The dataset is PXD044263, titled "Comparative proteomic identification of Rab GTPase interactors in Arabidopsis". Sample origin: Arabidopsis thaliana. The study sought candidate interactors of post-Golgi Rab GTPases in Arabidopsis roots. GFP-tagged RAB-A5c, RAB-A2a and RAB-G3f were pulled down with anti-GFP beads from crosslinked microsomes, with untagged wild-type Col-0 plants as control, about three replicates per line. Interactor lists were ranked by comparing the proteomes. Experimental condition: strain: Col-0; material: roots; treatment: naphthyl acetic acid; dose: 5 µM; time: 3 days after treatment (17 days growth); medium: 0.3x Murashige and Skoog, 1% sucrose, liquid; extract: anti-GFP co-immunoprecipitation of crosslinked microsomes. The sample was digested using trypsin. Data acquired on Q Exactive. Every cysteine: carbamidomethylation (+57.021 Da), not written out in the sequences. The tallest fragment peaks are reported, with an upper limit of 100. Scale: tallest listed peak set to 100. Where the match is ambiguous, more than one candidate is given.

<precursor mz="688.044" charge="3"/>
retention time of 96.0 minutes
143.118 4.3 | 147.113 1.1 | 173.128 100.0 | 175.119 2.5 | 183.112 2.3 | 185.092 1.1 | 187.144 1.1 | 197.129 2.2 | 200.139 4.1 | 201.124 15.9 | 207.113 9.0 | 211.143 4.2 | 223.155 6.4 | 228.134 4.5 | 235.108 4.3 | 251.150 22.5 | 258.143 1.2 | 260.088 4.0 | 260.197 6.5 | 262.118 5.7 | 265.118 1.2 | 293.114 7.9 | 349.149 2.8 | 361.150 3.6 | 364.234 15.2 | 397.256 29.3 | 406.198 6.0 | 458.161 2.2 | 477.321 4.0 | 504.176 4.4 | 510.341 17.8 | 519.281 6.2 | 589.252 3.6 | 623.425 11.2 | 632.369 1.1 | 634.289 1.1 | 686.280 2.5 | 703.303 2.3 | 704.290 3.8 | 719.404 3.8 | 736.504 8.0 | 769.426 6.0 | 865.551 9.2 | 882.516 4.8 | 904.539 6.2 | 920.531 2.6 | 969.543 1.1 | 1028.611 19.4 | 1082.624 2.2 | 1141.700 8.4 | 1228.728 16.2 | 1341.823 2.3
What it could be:
- TVGDSFNLSIYEIILHLK - 99%
Chemical formula: C96H152N22O28
Monoisotopic mass: 2061.1146 Da
Intensity explained: 86%
Bond coverage: 13 of 17
Fragment ions: 173.128 = a2, 397.256 = y3, 251.150 = LH internal, 1028.611 = y8, 510.341 = y4, 1228.728 = y10, 201.124 = b2, 364.234 = ILH internal, 623.425 = y5, 865.551 = y7, 207.113 = SF-CO internal, 1141.700 = y9, 736.504 = y6, 293.114 = YE internal, 260.197 = y2, 223.155 = LH-CO internal, 519.281 = IYEI internal, 406.198 = IYE internal, 262.118 = FN internal, 228.134 = NL internal, 235.108 = SF internal, 200.139 = NL-CO internal, 477.321 = IILH internal, 260.088 = GDS internal, 704.290 = b7-NH3, 349.149 = SFN internal, 1341.823 = y11, 703.303 = b7-H2O, 183.112 = b2-H2O, 258.143 = b3, 265.118 = YE-CO internal, 147.113 = y1